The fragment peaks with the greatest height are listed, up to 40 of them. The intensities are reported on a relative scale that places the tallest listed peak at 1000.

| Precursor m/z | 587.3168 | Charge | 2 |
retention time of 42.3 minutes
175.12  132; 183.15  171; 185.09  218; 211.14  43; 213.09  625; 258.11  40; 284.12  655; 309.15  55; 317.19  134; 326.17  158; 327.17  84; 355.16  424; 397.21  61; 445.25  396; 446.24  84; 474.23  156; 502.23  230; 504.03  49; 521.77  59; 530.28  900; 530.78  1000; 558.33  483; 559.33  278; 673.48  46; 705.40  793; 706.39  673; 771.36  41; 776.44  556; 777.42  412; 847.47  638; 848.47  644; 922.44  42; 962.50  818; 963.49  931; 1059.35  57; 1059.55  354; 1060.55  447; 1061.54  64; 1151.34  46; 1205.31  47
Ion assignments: 175.12 (y1), 183.15 (a2), 185.09 (PD-CO internal), 211.14 (b2), 213.09 (PD internal), 258.11 (DAA internal), 284.12 (PDA internal), 317.19 (y3), 326.17 (b3), 355.16 (PDAA internal), 397.21 (b4), 446.24 (y4), 502.23 (PDAAF internal), 521.77 (y10-H2O++), 530.78 (y10++), 559.33 (y5), 706.39 (y6), 777.42 (y7), 848.47 (y8), 963.49 (y9), 1060.55 (y10)
Potential peptides:
1. IPDAAFIQ(deam)AAR, moderate, 75%
2. IPDAAFIQAAR picked at isotope +1, very low, 25%
Either deamidation, or the instrument picked a heavier isotope.
Taxon: Homo sapiens

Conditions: The sample analysed here came from Homo sapiens. Protease for the digest: trypsin. Fragmentation = HCD.